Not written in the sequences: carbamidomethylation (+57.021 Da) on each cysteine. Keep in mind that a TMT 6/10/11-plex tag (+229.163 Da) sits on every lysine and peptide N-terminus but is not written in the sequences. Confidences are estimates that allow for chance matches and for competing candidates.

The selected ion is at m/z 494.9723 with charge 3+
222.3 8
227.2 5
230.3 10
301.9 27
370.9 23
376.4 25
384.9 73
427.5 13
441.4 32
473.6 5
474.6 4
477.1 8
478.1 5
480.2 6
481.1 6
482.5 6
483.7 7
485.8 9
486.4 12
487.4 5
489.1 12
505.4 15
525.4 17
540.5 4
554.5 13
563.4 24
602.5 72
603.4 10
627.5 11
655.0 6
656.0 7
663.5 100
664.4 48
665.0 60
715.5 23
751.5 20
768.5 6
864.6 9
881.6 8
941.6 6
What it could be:
1. GRVPELPEK (confident, 99%)
PTMs: only the fixed ones
Mass error: -1.4 ppm
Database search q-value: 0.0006
Source protein: Zinc finger CCCH domain-containing protein 13 (ZC3H13, Q5T200)
Residues: 565-573
Taxon: Homo sapiens
Neutral mass: 1481.895 Da
Order not fixed by the main ion series: G1-R2, P4-E5
Interpreted peaks: 376.4 is y1, 505.4 is y2, 602.5 is y3, 301.9 is y3^2, 715.5 is y4, 941.6 is y6, 222.3 is b2^2, 768.5 is b5, 384.9 is b5^2, 881.6 is b6, 441.4 is b6^2, 554.5 is b8^2, 525.4 is b3-NH3, 751.5 is b5-NH3, 864.6 is b6-NH3, 489.1 is prec-H2O^3, 603.4 is y3 isotope

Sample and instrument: The sample analysed here came from Homo sapiens. The enzyme used for digestion was trypsin. The spectra come from Orbitrap Fusion Lumos, and fragmentation was by CID. Fragment m/z values are accurate only to about 0.5.